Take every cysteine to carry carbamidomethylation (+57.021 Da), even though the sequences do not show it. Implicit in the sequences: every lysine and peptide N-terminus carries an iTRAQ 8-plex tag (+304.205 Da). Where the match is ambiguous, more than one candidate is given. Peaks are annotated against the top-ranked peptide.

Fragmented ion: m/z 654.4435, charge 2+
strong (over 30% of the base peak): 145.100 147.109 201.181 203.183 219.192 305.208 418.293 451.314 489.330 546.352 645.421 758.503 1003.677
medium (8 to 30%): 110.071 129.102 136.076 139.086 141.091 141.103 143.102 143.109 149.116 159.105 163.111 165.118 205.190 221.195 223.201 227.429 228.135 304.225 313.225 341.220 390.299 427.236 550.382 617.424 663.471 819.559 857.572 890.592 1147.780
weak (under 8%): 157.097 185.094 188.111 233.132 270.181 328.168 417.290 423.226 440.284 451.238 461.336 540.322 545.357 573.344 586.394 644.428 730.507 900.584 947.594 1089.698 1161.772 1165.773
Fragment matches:
* 451.314 = y1 +K
* 550.382 = y2 +V
* 663.471 = y3 +L
* 819.559 = y5 +GV
* 890.592 = y6 +A
* 418.293 = b1 +L
* 489.330 = b2 +A
* 546.352 = b3 +G
* 645.421 = b4 +V
* 758.503 = b5 +L
* 857.572 = b6 +V
* 390.299 = a1
* 461.336 = a2
* 617.424 = a4
* 730.507 = a5
* 228.135 = internal AGV
* 270.181 = internal GVL
Match: LAGVLVK
Confidence: 98%
Formula: C47[13C]14H110N14[15N]2O14; Calculated mass: 1306.8798 Da; Mass error: -5.6 ppm; Share of listed intensity explained: 43%; Bonds covered: 6 of 6; Observed mass: 1306.872 Da; Stretches of unproven order: none

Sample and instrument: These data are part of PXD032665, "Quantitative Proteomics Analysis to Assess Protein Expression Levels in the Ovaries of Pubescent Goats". The sample originates from Capra hircus. The sample: strain: Anhui white goat; material: ovary; itraq mix: prepubertal and pubertal ovaries. The digest was prepared with trypsin. The instrument used was Q Exactive HF.